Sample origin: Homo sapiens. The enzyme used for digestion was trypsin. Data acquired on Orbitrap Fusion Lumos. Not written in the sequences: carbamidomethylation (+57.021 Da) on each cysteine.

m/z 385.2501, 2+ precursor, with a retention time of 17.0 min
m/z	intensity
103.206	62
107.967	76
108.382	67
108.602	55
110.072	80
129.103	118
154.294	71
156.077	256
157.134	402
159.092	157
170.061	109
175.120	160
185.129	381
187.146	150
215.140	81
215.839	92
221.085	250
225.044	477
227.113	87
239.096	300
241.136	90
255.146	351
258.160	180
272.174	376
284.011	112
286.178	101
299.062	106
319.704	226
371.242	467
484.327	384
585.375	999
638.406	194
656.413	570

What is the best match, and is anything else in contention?
1) IATIVPR [0.99]

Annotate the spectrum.
157.13 (a2); 175.12 (y1); 185.13 (b2); 187.15 (TI-CO internal); 215.14 (TI internal); 255.15 (y2-NH3); 272.17 (y2); 286.18 (b3); 319.70 (y6-H2O²⁺); 371.24 (y3); 484.33 (y4); 585.38 (y5); 638.41 (y6-H2O); 656.41 (y6)

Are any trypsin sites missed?
Zero missed sites.